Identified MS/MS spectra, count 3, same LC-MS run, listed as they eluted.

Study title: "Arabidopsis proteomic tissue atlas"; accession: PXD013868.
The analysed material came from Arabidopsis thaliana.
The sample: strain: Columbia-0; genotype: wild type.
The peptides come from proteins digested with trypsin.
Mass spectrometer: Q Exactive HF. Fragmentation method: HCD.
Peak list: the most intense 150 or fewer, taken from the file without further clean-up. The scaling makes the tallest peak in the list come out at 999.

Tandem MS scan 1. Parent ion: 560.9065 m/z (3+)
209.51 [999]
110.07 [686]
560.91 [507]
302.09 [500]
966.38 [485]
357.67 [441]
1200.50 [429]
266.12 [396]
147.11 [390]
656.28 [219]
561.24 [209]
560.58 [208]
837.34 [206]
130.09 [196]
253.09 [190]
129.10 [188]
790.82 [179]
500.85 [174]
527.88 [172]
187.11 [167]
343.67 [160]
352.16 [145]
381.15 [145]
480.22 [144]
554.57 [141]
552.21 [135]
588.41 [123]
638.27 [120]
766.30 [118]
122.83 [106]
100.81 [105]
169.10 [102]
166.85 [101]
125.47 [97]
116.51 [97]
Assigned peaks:
y1 +K	147.11
y6	766.30
y7 +A	837.34
y8 +E	966.38
y10 +PH	1200.50
y13²⁺ +DHQ	790.82
b3 +VDH	352.16
b4 +Q	480.22
b6²⁺ +PH	357.67
y1-H2O	129.10
y1-NH3	130.09
y11-NH3²⁺	656.28
a2	187.11
parent-H2O³⁺	554.57
parent³⁺	560.58
internal DH	253.09
internal HQ	266.12
internal DHQ	381.15
Imm-H	110.07
parent³⁺+i	560.91
parent³⁺+2i	561.24
Peptide call: VDHQPHEAENC[Carbamidomethyl]SEK picked at isotope +1
Match probability: 99%
Other contenders: n/a
Calculated mass: 1678.7005 Da; Share of listed intensity explained: 66%; Protein: E3 ubiquitin-protein ligase PRT6 (PRT6, F4KCC2); Protein's organism: Arabidopsis thaliana

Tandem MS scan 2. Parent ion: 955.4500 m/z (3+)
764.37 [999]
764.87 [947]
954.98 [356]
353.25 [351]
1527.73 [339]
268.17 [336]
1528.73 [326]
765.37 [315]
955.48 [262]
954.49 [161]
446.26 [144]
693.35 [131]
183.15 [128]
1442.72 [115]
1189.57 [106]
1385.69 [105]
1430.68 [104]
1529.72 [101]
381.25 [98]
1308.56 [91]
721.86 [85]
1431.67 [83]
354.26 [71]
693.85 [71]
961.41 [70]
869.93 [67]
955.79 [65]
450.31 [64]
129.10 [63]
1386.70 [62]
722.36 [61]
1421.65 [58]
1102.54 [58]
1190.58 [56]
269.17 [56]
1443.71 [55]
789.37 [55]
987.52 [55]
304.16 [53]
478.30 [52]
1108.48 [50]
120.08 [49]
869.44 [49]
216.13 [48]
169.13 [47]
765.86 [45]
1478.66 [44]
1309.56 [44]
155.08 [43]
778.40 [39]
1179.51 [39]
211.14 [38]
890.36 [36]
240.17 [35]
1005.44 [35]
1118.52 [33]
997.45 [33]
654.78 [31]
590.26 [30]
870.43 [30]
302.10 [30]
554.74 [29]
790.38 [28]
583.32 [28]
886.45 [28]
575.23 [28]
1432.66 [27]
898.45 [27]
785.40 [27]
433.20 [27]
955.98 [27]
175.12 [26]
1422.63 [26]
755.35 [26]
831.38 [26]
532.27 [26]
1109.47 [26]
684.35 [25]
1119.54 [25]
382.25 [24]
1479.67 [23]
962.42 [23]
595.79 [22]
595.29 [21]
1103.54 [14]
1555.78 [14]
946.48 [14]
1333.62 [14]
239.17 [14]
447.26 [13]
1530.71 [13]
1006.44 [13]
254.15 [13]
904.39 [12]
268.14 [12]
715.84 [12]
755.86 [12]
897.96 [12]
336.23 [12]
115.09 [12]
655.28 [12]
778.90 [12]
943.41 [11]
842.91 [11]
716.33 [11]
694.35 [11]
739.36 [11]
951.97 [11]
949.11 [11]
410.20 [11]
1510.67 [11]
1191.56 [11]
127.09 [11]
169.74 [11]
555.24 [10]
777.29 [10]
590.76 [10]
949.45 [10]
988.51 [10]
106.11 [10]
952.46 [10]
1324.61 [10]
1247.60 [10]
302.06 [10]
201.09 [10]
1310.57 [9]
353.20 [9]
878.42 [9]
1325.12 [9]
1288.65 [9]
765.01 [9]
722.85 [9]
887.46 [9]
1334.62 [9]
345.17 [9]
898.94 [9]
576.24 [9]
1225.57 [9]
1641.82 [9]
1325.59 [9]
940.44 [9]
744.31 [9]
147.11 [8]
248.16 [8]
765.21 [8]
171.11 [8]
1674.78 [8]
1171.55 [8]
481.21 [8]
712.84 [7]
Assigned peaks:
y1 +K	147.11
y2 +T	248.16
y4 +PT	446.26
y5 +H	583.32
y7 +TT	785.40
y8 +T	886.45
y9 +T	987.52
y10 +D	1102.54
y11 +S	1189.57
y11²⁺	595.29
y12 +V	1288.65
y13 +P	1385.69
y13²⁺	693.35
y14 +G	1442.72
y14²⁺	721.86
y15 +L	1555.78
y15²⁺	778.40
y16²⁺ +E	842.91
y17²⁺ +A	878.42
y18²⁺ +F	951.97
y25²⁺	1324.61
b2 +SK	216.13
b3 +E	345.17
b5 +DD	575.23
b7 +SD	777.29
b8 +L	890.36
b9 +A	961.41
b9²⁺	481.21
b10 +F	1108.48
b10²⁺	554.74
b11 +A	1179.51
b11²⁺	590.26
b12 +E	1308.56
b12²⁺	654.78
b13 +L	1421.65
b14 +G	1478.66
b16 +PV	1674.78
y1-H2O	129.10
y8-NH3	869.44
y11-H2O	1171.55
y13-H2O²⁺	684.35
y17-NH3²⁺	869.93
b9-H2O	943.41
parent-H2O³⁺	949.11
internal GPV	254.15
internal LGP	268.17
Imm-F	120.08
internal LGP+i	269.17
y4+i	447.26
b11²⁺+i	590.76
y11²⁺+i	595.79
b12²⁺+i	655.28
y13²⁺+i	693.85
y13²⁺+2i	694.35
y14²⁺+i	722.36
y15²⁺+i	778.90
y17-NH3²⁺+i	870.43
y8+i	887.46
parent-H2O³⁺+i	949.45
b9+i	962.42
y9+i	988.51
y11+i	1190.58
b12+i	1309.56
b12+2i	1310.57
y25²⁺+i	1325.12
y13+i	1386.70
y14+i	1443.71
b14+i	1479.67
Peptide call: SKEDDSDLAFAELGPVSDTTTTHPTTK picked at isotope +1
Match probability: 99%
Other contenders: n/a
Calculated mass: 2862.3407 Da; Share of listed intensity explained: 32%

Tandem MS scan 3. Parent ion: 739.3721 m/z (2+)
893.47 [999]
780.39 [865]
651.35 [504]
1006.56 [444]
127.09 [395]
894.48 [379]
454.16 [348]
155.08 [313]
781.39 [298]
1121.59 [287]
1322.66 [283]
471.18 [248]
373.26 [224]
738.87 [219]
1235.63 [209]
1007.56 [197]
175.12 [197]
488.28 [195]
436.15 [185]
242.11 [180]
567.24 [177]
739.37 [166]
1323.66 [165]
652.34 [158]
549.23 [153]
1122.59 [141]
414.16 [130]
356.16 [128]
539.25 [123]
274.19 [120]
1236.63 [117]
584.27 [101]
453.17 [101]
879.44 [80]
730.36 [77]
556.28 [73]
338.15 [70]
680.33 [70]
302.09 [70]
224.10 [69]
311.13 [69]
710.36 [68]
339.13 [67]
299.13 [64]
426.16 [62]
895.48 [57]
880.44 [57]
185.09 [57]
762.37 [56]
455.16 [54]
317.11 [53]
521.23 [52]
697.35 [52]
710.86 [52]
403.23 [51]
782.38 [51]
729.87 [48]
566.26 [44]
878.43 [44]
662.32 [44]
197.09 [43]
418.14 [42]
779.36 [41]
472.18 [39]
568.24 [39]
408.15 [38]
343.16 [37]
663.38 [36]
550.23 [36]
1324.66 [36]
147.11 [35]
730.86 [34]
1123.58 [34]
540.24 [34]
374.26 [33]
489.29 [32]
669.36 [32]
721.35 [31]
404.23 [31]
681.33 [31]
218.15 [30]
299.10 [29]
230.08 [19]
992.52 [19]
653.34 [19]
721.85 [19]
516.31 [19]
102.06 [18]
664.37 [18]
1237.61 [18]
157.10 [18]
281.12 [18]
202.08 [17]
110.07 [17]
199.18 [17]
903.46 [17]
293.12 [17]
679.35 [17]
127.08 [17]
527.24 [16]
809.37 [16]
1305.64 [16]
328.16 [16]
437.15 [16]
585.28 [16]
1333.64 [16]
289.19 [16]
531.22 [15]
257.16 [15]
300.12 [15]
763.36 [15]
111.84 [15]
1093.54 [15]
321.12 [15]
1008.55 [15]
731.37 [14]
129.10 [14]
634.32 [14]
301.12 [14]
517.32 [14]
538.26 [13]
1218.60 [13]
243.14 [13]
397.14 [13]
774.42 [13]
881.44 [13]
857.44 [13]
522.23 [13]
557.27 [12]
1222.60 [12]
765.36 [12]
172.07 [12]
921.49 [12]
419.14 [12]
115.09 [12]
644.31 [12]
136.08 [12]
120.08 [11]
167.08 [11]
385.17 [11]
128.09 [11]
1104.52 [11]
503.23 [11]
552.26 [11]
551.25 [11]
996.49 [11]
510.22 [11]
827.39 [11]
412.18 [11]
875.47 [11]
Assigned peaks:
y1 +R	175.12
y2 +V	274.19
y3 +V	373.26
y4 +D	488.28
y5 +Y	651.35
y6 +E	780.39
y7 +L	893.47
y8 +L	1006.56
y9 +D	1121.59
y10 +N	1235.63
y11 +S	1322.66
y12²⁺ +P	710.36
b2 +GP	155.08
b3 +S	242.11
b4 +N	356.16
b5 +D	471.18
b6 +L	584.27
b7 +L	697.35
y2-NH3	257.16
y5-NH3	634.32
y6-H2O	762.37
y6-NH3	763.36
y10-NH3	1218.60
y11-NH3	1305.64
b3-H2O	224.10
b4-H2O	338.15
b4-NH3	339.13
b5-H2O	453.17
b5-NH3	454.16
b6-H2O	566.26
b6-NH3	567.24
b7-NH3	680.33
b8-NH3	809.37
a2	127.09
a4	328.16
a6	556.28
a7	669.36
parent-H2O²⁺	729.87
parent-NH3²⁺	730.36
parent²⁺	738.87
internal PS-CO	157.10
internal PS-H2O	167.08
internal PS	185.09
internal SN	202.08
internal ND	230.08
internal LE	243.14
internal PSN-H2O	281.12
internal SND-H2O	299.10
internal PSN	299.13
internal SND	317.11
internal NDL	343.16
internal PSND	414.16
internal PSNDL	527.24
Imm-E	102.06
Imm-Y	136.08
a2+i	128.09
y3+i	374.26
b5-NH3+i	455.16
b5+i	472.18
y4+i	489.29
b6-NH3+i	568.24
y5+i	652.34
b7-NH3+i	681.33
y12²⁺+i	710.86
parent-NH3²⁺+i	730.86
parent-NH3²⁺+2i	731.37
parent²⁺+i	739.37
y6+i	781.39
y7+i	894.48
y7+2i	895.48
y8+i	1007.56
y8+2i	1008.55
y9+i	1122.59
y9+2i	1123.58
y10+i	1236.63
y11+i	1323.66
y11+2i	1324.66
Peptide call: GPSNDLLEYDVVR picked at isotope +1
Match probability: 99%
Other contenders: n/a
Calculated mass: 1475.7256 Da; Share of listed intensity explained: 82%; Protein: F-box protein At3g03040 (At3g03040, Q9LDJ9); Protein's organism: Arabidopsis thaliana